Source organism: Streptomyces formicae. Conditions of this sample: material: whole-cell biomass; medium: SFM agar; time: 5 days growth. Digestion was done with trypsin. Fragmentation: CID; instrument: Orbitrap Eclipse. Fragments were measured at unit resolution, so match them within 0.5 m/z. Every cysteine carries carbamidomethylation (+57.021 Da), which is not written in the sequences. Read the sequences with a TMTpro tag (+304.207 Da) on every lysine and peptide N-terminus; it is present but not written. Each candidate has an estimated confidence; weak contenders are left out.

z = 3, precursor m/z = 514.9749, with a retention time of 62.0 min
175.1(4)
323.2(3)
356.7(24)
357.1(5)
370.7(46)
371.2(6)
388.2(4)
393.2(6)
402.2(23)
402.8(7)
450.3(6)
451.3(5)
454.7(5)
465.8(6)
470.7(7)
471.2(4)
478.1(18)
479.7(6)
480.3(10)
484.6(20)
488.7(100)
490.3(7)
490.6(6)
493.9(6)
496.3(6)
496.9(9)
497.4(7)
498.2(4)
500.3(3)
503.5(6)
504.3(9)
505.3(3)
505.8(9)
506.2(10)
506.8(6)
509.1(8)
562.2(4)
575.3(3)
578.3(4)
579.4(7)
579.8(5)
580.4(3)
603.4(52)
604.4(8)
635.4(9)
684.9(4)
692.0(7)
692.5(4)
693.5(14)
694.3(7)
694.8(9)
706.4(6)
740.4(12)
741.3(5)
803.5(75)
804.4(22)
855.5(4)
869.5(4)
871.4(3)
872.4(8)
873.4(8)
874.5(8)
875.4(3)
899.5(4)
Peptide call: AQVHPATLFVR (firm, 99%)
Modified residues: only the fixed ones
Chemical formula: C65[13C]7H116N18[15N]2O17
Monoisotopic mass: 1541.9003 Da
Mass error: +1.7 ppm
Bond coverage: 7 of 10
Taxon: Streptomyces formicae
Precursor neutral mass: 1541.903 Da
Stretches of unproven order: A1-Q2, L8-V10
Peak identities:
175.1 → y1
706.4 → y6
803.5 → y7
402.2 → y7++
504.3 → b2
603.4 → b3
740.4 → b4
370.7 → b4++
454.7 → b6++
505.8 → b7++
635.4 → y5 or b9++
604.4 → b3 isotope
741.3 → b4 isotope
804.4 → y7 isotope